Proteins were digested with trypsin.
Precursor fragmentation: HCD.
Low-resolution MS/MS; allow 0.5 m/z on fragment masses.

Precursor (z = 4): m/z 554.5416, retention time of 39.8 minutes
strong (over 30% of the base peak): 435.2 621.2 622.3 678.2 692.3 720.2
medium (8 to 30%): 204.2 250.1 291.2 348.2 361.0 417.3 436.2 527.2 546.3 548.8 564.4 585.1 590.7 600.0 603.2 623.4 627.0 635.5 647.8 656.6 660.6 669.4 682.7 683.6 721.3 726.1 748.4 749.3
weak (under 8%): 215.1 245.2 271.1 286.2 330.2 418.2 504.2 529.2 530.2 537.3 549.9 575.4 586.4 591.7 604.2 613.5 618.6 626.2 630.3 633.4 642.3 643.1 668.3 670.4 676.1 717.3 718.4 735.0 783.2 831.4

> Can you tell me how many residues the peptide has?
It contains 22 residues.

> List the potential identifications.
GVNFHLDKGETLAIVGESGSGK (prob. 99%)

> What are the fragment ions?
y_7: 621.2
b_13²⁺: 692.3
y_5: 435.2
y_8 or y_21³⁺: 720.2
y_7+i: 622.3
b_12²⁺: 656.6
b_11²⁺ or y_18³⁺: 600.0
y_6: 564.4
y_4: 348.2
y_2: 204.2
y_3: 291.2
b_14²⁺: 748.4
y_5+i: 436.2
y_9²⁺ or y_5-H2O: 417.3
b_3: 271.1
b_6: 668.3
b_5-H2O: 537.3
y_4-H2O: 330.2

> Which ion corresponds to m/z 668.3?
The identity of the m/z 668.3 peak is b_6: the first 6 residues (GVNFHL), charge 1+.

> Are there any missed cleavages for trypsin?
The missed-cleavage count is 1, with no cut after K8.

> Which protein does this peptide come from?
Oligopeptide transport ATP-binding protein OppD (oppD, P24136), residues 29 to 50.

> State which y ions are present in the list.
y2, y3, y4, y5, y6 and y7.